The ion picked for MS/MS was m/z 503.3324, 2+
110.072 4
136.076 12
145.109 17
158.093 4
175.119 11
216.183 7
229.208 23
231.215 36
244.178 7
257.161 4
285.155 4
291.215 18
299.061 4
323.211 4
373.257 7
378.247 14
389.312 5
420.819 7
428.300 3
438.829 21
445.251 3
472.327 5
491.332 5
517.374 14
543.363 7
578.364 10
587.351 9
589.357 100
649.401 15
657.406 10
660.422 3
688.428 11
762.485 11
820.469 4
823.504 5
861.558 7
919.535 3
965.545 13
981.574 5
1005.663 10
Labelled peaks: {"291.215": "y1", "378.247": "y2", "491.332": "y3", "578.364": "y4", "649.401": "y5", "762.485": "y6", "244.178": "b1", "428.300": "b3", "216.183": "a1", "145.109": "tag ion"}
Putative IDs: {"(+144.10)-VIASLSK(+144.10)": 0.99}
Mods: an iTRAQ 4-plex tag on the N-terminus and an iTRAQ 4-plex tag on K7
Chemical formula: C40[13C]6H84N10[15N]2O12
Calculated monoisotopic mass: 1004.6474 Da
Intensity explained: 23%
Backbone bonds with an ion: 6 of 6
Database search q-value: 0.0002
Stretches of unproven order: none
Probably mixed in: (+144.10)-K(+144.10)GDVYNAVVVR [z=3] - y1 175.119, y3 373.257, y4 472.327, y5 543.363, b3 589.357, y6 657.406, b4 688.428, y7 820.469, y8 919.535

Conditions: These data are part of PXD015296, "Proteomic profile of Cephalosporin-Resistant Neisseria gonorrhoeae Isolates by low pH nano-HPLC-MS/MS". Sample origin: Neisseria gonorrhoeae. Recorded for this sample: material: cells; medium: GC agar; time: 20 h growth; extract: whole-cell lysate, tryptic peptides; itraq channels: reference strain ATCC 49226 (114) and three cephalosporin-resistant clinical isolates (115, 116, 117). Protease for the digest: trypsin. Acquisition instrument: Q Exactive.